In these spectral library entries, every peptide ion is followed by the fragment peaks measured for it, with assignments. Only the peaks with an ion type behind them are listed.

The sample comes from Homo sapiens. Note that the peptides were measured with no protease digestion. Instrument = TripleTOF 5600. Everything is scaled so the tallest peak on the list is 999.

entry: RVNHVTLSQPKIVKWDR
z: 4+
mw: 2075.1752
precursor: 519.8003
peaks:
- [110.0720, 136, "Imm-H"]
- [175.1200, 120, "y1"]
- [197.1270, 41, "int(TL-H2O)"]
- [215.1400, 125, "int(TL)"]
- [226.1550, 184, "int(PK)"]
- [303.6770, 150, "b5^2"]
- [342.2240, 42, "a3"]
- [345.1910, 48, "b6-H2O^2"]
- [354.2020, 99, "b6^2"]
- [370.2200, 295, "b3"]
- [476.2180, 101, "y3"]
- [479.2810, 382, "a4"]
- [490.2550, 127, "b4-NH3"]
- [507.2800, 999, "b4"]
- [604.3140, 111, "y4"]
- [606.3590, 42, "b5"]
- [628.8690, 59, "y10^2"]
- [685.3930, 128, "y11^2"]
- [689.3720, 114, "b6-H2O"]
- [703.3910, 318, "y5"]
- [735.9200, 229, "y12^2"]
- [785.4520, 41, "y13^2"]
- [816.4740, 268, "y6"]
- [820.4690, 82, "b7"]
- [907.5020, 55, "b8"]
- [944.5590, 47, "y7"]
- [1041.6190, 213, "y8"]
- [1256.7070, 44, "y10"]
- [1470.8361, 49, "y12"]
ID confidence: high

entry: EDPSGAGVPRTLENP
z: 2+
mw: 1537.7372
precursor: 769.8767
peaks:
- [647.8430, 187, "y13^2"]
- [711.3810, 347, "y6-H2O"]
- [713.3020, 229, "b8"]
- [729.3800, 269, "y6"]
- [808.4190, 193, "y7-H2O"]
- [826.4460, 999, "y7"]
- [925.5080, 162, "y8"]
- [982.5320, 298, "y9"]
- [1053.5830, 170, "y10"]
- [1110.5940, 484, "y11"]
- [1179.6021, 467, "y12-H2O"]
- [1197.6180, 266, "y12"]
- [1294.6851, 229, "y13"]
- [1309.6370, 280, "b13"]
ID confidence: high